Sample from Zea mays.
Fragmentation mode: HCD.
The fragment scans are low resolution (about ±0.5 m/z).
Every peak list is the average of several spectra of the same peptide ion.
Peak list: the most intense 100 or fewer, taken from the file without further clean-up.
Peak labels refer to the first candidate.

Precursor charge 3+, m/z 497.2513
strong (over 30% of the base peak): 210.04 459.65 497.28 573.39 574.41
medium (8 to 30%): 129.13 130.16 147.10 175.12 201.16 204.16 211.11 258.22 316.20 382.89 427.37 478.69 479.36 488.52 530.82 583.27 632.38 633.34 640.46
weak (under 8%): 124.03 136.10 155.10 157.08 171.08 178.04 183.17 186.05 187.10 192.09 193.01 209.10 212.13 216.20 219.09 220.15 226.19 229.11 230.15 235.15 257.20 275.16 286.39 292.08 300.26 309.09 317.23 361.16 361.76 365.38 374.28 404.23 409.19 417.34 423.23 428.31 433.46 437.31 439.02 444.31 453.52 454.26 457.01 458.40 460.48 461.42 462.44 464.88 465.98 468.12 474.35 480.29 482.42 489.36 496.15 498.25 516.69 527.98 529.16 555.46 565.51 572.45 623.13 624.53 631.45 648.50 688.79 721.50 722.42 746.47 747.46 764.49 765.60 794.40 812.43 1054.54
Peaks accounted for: 147.10 = y1+ | 204.16 = y2+ | 583.27 = y5+ | 812.43 = y8+ | 1054.54 = y11+ | 640.46 = y13++ | 427.37 = y13+++ | 459.65 = y14+++ | 129.13 = y1-H2O+ | 183.17 = a2+
Call: IPPQGGQGGDHEIGK
Probability: 0.90
Could also be: nothing close
Mods: none
Matched intensity: 14%